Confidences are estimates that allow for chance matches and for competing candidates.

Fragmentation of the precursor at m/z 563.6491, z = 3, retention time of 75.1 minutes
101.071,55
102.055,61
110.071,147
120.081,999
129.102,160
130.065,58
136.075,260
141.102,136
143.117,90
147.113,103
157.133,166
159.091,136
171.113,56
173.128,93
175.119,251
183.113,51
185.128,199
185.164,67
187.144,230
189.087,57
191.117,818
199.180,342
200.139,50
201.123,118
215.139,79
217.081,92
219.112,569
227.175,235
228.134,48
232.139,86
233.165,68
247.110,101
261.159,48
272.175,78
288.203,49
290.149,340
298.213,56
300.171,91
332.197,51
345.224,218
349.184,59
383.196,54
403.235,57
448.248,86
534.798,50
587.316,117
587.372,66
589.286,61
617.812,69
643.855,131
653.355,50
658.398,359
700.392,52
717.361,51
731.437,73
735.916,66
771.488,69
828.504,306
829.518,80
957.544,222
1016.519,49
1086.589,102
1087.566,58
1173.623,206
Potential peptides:
1) AFALLSEEGIAK(+114.04)GIR, very high, 99%
Molecular formula: C75H125N21O23
Theoretical neutral mass: 1687.9257 Da
Explained intensity: 71%
Bonds covered: 12 of 14
Measured neutral mass: 1687.925 Da
Fragment assignments: 102.06 = E immonium | 120.08 = F immonium | 143.12 = internal-GI-CO | 157.13 = internal-AL-CO | 171.11 = internal-GI | 173.13 = internal-LS-CO | 175.12 = y1 | 183.11 = internal-LS-H2O | 185.13 = internal-AL | 189.09 = internal-SE-CO | 191.12 = a2 | 199.18 = internal-LL-CO | 201.12 = internal-LS | 217.08 = internal-SE | 219.11 = b2 | 227.18 = internal-LL | 288.20 = y2 | 290.15 = b3 | 298.21 = internal-ALL | 332.20 = internal-FAL | 345.22 = y3 | 403.24 = b4 | 534.80 = y9-H2O^2 | 587.32 = y10^2 | 643.86 = y11^2 | 658.40 = y5 | 700.39 = y12^2 | 735.92 = y13^2 | 771.49 = y6 | 828.50 = y7 | 957.54 = y8 | 1086.59 = y9 | 1173.62 = y10

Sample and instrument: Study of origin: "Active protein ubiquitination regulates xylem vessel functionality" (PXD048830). The sample is from Arabidopsis thaliana. The sample: material: seedling; treatment: dexamethasone (DEX); dose: 10 uM; time: 6 h; medium: Murashige and Skoog medium; extract: ubiquitin remnant (K-ε-GG) peptide immunoprecipitation. Digestion protease: trypsin. Instrument = Q Exactive Plus; fragmentation = HCD.